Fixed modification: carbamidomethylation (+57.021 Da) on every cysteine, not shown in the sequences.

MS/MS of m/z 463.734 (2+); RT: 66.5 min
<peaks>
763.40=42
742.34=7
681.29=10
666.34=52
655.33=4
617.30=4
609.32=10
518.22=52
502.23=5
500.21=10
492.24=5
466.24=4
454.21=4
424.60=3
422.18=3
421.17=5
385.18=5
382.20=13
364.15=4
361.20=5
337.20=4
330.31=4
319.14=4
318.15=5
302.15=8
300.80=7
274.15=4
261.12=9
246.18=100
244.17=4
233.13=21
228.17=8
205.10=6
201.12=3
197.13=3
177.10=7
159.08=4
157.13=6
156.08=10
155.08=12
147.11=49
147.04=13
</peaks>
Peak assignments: 147.11 = y1 +K, 246.18 = y2 +V, 361.20 = y3 +D, 609.32 = y5 +FT, 666.34 = y6 +G, 763.40 = y7 +P, 382.20 = y7(2+), 261.12 = b2 +YP, 318.15 = b3 +G, 681.29 = b6 +FTD, 228.17 = y2-H2O, 233.13 = a2, 155.08 = int. PG, 177.10 = int. GF-CO, 205.10 = int. GF, 302.15 = int. PGF, 364.15 = int. FTD, 421.17 = int. GFTD, 518.22 = int. PGFTD, 617.30 = int. PGFTDV
Best candidate: YPGFTDVK (confident)
Modifications: none
Elemental formula: C44H63N9O13
Bonds covered: 6 of 7
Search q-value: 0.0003
Protein match: Arylacetamide deacetylase (Aadac, Q9QZH8)
Position in protein: 310-317
Protein's organism: Rattus norvegicus
Measured neutral mass: 925.453 Da
Residues whose order the peaks leave open: F4-T5

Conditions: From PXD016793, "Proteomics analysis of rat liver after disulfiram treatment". The sample comes from Rattus norvegicus. Protein digestion was performed with trypsin. Spectra were acquired by HCD fragmentation; the instrument was Q Exactive.